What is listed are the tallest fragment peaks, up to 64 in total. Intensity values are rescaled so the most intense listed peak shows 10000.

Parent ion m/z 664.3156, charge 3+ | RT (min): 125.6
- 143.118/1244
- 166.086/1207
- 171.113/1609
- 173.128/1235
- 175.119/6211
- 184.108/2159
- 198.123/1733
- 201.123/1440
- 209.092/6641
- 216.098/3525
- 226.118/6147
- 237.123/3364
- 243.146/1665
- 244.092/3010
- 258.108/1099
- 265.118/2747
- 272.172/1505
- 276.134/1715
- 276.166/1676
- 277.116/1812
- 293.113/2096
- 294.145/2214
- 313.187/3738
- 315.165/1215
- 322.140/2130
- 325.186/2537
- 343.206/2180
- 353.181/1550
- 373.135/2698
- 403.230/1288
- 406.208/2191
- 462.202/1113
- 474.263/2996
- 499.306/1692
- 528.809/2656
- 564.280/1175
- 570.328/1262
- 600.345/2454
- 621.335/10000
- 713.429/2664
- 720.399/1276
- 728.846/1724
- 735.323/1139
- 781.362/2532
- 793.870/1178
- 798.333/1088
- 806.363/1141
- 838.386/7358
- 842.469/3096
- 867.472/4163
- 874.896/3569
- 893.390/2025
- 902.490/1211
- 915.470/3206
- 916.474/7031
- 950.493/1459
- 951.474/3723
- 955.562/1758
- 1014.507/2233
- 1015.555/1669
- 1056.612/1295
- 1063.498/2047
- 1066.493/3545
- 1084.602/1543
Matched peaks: [(175.12, "y1"), (226.12, "b2-NH3"), (243.15, "b2"), (403.23, "y3"), (406.21, "b3"), (474.26, "y4"), (621.34, "y5"), (728.85, "y12++"), (781.36, "y6"), (838.39, "y7"), (874.90, "y14++"), (951.47, "y8"), (1066.49, "y9")]
Proposed peptides:
#1 NKYEFDKDLGC(cam)FALDR - high, 99%
PTMs: carbamidomethylation on C11
Calculated mass: 1989.9255 Da
Precursor mass error: -0.2 ppm
Bonds covered: 11 of 15
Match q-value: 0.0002

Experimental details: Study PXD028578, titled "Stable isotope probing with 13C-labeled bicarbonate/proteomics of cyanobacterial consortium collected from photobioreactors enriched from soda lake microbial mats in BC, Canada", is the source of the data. The sample analysed here came from Phormidium sp. OSCR. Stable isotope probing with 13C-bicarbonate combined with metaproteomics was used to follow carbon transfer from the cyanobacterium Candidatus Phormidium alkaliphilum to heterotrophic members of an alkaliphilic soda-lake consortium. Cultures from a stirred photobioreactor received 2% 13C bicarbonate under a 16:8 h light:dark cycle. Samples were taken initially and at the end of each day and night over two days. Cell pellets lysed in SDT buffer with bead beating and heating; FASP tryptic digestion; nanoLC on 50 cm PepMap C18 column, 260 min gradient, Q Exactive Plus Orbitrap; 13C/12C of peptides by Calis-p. Digest: trypsin. Method used for fragmentation: HCD.